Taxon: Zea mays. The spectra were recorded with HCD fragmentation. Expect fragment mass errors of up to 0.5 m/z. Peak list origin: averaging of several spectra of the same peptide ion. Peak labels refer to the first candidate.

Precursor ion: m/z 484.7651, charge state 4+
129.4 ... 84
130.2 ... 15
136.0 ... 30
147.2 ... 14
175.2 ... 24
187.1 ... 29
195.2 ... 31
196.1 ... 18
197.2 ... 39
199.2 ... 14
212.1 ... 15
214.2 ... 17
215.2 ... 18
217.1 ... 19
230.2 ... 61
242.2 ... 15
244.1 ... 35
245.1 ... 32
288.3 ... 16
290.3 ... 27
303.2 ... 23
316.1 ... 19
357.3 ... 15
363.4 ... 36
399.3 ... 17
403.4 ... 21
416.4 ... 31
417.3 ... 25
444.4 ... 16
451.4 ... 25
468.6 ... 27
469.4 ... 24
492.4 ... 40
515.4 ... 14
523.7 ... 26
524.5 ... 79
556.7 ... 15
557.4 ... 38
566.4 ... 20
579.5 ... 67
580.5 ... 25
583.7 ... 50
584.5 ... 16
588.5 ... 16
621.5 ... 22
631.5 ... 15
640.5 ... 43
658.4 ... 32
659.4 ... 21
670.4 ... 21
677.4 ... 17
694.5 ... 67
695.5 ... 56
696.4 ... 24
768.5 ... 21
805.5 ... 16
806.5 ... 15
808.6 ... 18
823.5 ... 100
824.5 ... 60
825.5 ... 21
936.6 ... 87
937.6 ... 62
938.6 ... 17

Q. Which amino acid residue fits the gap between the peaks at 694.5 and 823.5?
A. The spacing of 129.0 matches glutamate (E), whose residue mass is 129.0.

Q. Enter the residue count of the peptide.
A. Number of residues: 16.

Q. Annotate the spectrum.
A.
ion	m/z
y1 +K	147.2
y2 +R	303.2
y3 +I	416.4
y4 +Y	579.5
y4^2	290.3
y5 +D	694.5
y6 +E	823.5
y7 +I	936.6
y9^2 +TQ	583.7
b2 +IK	242.2
b3 +D	357.3
b6 +EAT	658.4
y5-NH3	677.4
y6-H2O	805.5
b12-H2O^2	670.4
b14-H2O^2	808.6
a2	214.2
b5 or b10^2	557.4
y4+i	580.5
y6+i	824.5
y7+i	937.6

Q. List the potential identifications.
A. IKDEATLTQIEDYIRK (prob. 0.99)

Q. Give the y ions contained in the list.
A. y1, y2, y3, y4, y5, y6, y7 and y9.

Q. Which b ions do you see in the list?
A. b2, b3 and b6.

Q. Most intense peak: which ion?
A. Peak at m/z 823.5, assigned y6: the last 6 residues (EDYIRK), charge 1+.

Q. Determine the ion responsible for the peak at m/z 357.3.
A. m/z 357.3 corresponds to b3, i.e. the first 3 residues (IKD), charge 1+.